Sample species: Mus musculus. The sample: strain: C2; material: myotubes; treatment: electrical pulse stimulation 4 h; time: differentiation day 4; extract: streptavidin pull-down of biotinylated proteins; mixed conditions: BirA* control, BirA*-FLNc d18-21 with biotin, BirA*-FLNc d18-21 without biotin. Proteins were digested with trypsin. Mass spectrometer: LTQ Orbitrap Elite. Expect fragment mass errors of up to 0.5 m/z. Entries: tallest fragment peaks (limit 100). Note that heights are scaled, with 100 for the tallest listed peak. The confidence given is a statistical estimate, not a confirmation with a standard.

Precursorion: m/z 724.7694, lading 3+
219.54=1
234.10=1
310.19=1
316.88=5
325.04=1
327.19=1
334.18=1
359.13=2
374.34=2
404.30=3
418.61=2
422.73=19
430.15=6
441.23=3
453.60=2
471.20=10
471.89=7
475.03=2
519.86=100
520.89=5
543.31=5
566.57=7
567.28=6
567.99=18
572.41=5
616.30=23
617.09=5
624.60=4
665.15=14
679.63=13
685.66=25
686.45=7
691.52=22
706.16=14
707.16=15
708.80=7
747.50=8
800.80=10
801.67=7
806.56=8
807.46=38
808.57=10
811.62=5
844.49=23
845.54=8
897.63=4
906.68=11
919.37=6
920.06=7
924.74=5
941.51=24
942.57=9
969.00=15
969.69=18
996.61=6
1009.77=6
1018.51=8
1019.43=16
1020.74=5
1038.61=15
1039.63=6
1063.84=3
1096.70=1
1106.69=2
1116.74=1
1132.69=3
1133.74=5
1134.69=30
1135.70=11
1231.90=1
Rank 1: K[Label:13C(6)15N(2)]VVTK[Label:13C(6)15N(2)]PK[Label:13C(6)15N(2)]EEAPPPPVPEVAK[Label:13C(6)15N(2)]
How sure: 0.99
Molecular formula: C75[13C]24H166N16[15N]8O28; Matched intensity: 56%; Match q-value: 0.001; Protein: Titin (Ttn, E9Q8N1); Protein positions: 8989-9008; Species: Mus musculus
Marked peaks: 747.50 = y7; 844.49 = y8; 422.73 = y8++; 941.51 = y9; 471.20 = y9++; 1038.61 = y10; 519.86 = y10++; 800.80 = y15++; 969.00 = y18++; 1018.51 = y19++; 679.63 = y19+++; 572.41 = b5; 1063.84 = b9; 1134.69 = b10; 567.99 = b10++; 616.30 = b11++; 665.15 = b12++; 811.62 = b15++; 924.74 = b17++; 906.68 = a8; 845.54 = y8 isotope; 942.57 = y9 isotope; 1039.63 = y10 isotope; 1135.70 = b10 isotope